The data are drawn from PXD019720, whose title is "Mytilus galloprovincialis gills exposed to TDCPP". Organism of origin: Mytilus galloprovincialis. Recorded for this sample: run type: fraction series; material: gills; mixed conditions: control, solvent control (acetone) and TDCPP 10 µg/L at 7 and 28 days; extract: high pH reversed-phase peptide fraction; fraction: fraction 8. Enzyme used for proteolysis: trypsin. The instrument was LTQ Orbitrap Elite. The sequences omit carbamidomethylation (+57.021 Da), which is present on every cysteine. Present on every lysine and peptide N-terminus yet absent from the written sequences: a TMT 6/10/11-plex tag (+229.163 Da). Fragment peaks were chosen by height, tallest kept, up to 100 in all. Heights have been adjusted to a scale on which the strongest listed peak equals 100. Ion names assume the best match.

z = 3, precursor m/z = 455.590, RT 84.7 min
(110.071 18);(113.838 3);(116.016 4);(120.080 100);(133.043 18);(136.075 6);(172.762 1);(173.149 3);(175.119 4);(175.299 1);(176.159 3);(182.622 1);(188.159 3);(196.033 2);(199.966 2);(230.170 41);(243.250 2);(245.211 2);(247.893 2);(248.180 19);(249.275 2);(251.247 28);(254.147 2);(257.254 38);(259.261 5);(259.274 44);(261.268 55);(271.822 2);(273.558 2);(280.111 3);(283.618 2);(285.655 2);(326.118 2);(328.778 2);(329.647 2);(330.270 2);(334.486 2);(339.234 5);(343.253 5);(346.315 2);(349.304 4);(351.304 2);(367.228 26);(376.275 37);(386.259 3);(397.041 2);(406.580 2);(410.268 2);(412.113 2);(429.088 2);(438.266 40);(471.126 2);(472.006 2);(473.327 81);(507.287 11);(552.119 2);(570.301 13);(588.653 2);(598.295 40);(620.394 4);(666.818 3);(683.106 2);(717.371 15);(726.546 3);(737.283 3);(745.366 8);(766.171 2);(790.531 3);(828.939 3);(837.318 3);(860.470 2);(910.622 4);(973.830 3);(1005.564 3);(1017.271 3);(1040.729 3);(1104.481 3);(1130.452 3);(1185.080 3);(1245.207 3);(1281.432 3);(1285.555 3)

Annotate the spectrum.
376.275 = y1 +K | 473.327 = y2 +P | 620.394 = y3 +F | 367.228 = b1 +H | 438.266 = b2 +A | 598.295 = b3 +C | 745.366 = b4 +F | 339.234 = a1 | 410.268 = a2 | 570.301 = a3 | 717.371 = a4 | 110.071 = Imm-H | 120.080 = Imm-F | 133.043 = Imm-C(cam) | 230.170 = cleaved tag

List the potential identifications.
1. HACFFPK, 0.98

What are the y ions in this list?
y1, y2 and y3.

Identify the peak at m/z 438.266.
Peak at m/z 438.266, assigned b2: the first 2 residues (HA), charge 1+.

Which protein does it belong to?
Tyrosine-protein kinase (MGAL_10B061518, A0A8B6GTZ4), residues 115 to 121.

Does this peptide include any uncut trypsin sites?
None present.